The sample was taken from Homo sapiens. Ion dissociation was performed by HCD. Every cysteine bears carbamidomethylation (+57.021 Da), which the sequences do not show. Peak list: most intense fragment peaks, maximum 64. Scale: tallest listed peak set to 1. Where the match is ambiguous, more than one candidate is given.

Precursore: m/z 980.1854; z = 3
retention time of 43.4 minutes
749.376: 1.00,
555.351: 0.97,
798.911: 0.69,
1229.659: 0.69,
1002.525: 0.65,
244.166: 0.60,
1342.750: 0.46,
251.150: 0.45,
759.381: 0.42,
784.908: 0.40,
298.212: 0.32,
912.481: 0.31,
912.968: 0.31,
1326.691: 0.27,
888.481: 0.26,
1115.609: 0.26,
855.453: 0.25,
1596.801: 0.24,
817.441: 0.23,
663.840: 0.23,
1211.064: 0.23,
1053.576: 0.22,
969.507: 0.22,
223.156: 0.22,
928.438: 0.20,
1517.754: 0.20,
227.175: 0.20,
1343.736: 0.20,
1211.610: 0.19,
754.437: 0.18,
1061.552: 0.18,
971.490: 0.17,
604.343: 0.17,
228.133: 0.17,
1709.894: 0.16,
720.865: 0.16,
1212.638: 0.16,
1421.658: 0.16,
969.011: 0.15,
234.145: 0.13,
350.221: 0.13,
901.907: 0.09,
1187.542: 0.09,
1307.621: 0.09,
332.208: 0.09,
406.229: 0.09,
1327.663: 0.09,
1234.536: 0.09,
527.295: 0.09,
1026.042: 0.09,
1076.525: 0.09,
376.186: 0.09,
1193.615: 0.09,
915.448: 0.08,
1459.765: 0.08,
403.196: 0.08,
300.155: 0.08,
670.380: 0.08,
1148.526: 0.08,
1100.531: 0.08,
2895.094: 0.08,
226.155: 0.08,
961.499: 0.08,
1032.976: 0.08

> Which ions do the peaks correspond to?
a2+ (223.156), y2-H2O+ (226.155), IN internal (228.133), y2+ (244.166), b2+ (251.150), GLE internal (300.155), b3-H2O+ (332.208), b3+ (350.221), b8++ (406.229), b10++ (527.295), y5+ (555.351), b13++ (663.840), y6+ (670.380), b15++ (720.865), b16++ (749.376), b7+ (754.437), b17++ (798.911), y7+ (817.441), b18++ (855.453), y8+ (888.481), b19++ (912.481), b20++ (969.011), b20++ isotope (969.507), y9+ (1002.525), b21++ (1026.042), b10+ (1053.576), b22++ (1061.552), y10+ (1115.609), y11-NH3+ (1212.638), y11+ (1229.659), b13+ (1326.691), y12+ (1342.750), b17+ (1596.801), b18+ (1709.894)

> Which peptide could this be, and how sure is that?
HLVGPHLGLETGN[Deamidated]GGGVINLNAFDPTLPK (0.99)